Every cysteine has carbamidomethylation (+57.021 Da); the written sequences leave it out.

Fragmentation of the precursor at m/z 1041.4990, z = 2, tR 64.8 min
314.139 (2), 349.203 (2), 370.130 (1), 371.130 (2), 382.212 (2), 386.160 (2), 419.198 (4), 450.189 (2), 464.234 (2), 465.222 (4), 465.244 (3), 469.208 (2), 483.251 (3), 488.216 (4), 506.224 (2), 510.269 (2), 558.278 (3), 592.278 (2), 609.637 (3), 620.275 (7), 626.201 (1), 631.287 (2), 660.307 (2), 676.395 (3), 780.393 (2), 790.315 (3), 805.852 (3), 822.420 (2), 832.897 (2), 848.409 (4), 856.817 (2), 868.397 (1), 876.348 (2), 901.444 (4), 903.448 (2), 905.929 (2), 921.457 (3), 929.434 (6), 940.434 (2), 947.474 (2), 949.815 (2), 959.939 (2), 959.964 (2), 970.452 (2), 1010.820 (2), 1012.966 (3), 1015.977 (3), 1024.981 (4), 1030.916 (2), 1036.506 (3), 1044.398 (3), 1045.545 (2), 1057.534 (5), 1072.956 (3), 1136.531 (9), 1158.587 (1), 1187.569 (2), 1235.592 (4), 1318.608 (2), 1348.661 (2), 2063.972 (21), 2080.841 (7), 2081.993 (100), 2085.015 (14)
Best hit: AAEFSGGNLVSEEDVIDTTK
Confidence: 0.99
Modified residues: none | Theoretical neutral mass: 2080.9801 Da | Matched intensity: 50% | Backbone bonds with an ion: 11 of 19 | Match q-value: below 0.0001 | Source protein: DNA topoisomerase (ATP-hydrolyzing) (SAMN05444388_105218, A0A1M5P320) | Location: 139-158 | Species: Flavobacterium johnsoniae | Order not shown by the fragments: S11-D14, V15-I16, T18-K20
Ion assignments: {"349.203": "y3+", "419.198": "b4+", "464.234": "y4+", "488.216": "b5-H2O+", "506.224": "b5+", "620.275": "b7+", "676.395": "y6+", "903.448": "y8-NH3+", "905.929": "y17++", "929.434": "b10-NH3+", "970.452": "y18++", "1136.531": "y10+", "1235.592": "y11+", "1348.661": "y12+", "2081.993": "precursor+"}

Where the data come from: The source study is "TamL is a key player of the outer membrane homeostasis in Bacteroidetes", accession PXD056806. Biological source: Flavobacterium johnsoniae. Experimental condition: medium: CYE medium. Enzymatic digestion was performed using trypsin. Spectra from timsTOF Pro.